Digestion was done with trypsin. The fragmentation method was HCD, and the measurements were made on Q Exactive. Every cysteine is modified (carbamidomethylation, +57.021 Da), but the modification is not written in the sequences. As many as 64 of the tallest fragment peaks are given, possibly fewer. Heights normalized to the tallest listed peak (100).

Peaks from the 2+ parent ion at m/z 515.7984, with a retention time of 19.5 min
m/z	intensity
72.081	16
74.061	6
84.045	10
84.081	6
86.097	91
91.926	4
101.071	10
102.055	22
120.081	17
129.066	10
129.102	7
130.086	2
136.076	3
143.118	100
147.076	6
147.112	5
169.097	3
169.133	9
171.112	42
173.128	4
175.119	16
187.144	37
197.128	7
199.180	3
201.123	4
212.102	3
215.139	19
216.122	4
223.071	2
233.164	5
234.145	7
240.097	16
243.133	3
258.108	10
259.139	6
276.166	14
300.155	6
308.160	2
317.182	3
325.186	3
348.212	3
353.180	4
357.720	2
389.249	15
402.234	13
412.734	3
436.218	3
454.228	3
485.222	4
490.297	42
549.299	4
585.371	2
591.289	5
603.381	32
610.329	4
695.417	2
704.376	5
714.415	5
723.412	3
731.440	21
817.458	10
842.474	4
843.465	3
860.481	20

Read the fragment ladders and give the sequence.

Given a precursor m/z of 515.7984 and a charge of 2+, the neutral mass equals 1029.582 Da.

Starting from water plus a proton (19.018), the y series reads from the C-terminus:
y1 175.119: +156.101 = R
y2 276.166: +101.047 = T
y3 389.249: +113.083 = L/I
y4 490.297: +101.048 = T
y5 603.381: +113.084 = L/I
y6 731.440: +128.059 = Q
y7 860.481: +129.041 = E
The last y ion falls 170.11 short of MH+, which corresponds to perhaps A + V, or G + L/I (order unknown)

b ladder from the N-terminus, baseline proton = 1.007:
b2 171.112: +170.105 = perhaps A + V, or G + L/I (order unknown)
b3 300.155: +129.043 = E

Sequence with mass gaps: (170.105 Da)EQLTLTR. L stands for leucine or isoleucine, which have the same mass.

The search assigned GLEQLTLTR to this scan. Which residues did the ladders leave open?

- GL: calculated 170.106, observed 170.105
The whole peptide comes to 1029.582 Da, against 1029.582 measured.

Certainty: 0.99
Identified fragments:
74.061: immonium T
84.045: immonium E-H2O
86.097: immonium L/I
101.071: immonium Q
102.055: immonium E
143.118: a2
171.112: b2
175.119: y1
187.144: internal LT-CO
197.128: internal LT-H2O
215.139: internal LT
240.097: internal EQ-H2O
243.133: internal LE
258.108: internal EQ
259.139: y2-NH3
276.166: y2
300.155: b3
389.249: y3
490.297: y4
585.371: y5-H2O
603.381: y5
714.415: y6-NH3
731.440: y6
842.474: y7-H2O
860.481: y7